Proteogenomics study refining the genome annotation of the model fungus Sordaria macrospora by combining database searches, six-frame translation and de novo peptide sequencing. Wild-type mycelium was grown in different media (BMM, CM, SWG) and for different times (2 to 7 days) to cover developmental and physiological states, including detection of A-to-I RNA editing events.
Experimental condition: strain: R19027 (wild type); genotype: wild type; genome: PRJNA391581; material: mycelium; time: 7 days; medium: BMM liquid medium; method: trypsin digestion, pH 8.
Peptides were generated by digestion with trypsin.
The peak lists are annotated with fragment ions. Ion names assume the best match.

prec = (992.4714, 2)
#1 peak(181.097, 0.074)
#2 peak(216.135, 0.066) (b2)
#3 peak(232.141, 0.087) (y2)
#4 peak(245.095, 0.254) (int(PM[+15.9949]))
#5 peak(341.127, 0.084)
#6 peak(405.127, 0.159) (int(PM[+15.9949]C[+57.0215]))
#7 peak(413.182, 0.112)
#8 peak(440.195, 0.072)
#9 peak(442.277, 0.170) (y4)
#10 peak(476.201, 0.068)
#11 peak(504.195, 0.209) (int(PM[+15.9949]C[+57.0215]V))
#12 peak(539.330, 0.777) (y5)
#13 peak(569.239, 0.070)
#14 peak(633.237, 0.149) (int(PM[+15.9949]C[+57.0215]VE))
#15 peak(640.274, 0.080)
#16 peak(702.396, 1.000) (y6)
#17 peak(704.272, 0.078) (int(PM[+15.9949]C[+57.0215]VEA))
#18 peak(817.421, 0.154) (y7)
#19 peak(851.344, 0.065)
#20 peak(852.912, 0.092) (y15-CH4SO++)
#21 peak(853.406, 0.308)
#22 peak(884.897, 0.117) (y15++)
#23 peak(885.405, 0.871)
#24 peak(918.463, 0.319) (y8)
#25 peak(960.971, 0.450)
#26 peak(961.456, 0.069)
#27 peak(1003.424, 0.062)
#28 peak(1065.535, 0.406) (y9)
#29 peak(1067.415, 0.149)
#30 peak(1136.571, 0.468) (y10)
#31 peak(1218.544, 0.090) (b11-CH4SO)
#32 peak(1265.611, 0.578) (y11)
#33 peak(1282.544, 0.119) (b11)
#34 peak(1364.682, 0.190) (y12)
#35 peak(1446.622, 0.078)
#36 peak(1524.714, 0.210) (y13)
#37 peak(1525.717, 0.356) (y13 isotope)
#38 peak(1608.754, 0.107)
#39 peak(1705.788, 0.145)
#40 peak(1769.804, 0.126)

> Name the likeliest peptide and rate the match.
SKPM[+15.9949]C[+57.0215]VEAFTDYPPLGR
ID confidence: 0.98

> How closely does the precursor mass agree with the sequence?
Taking 992.4688 as the calculated m/z, the error equals +2.6 ppm.

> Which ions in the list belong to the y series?
y2, y4, y5, y6, y7, y8, y9, y10, y11, y12, y13 and y15.

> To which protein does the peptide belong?
Elongation factor 1-alpha (TEF, Q09069), residues 406 to 422.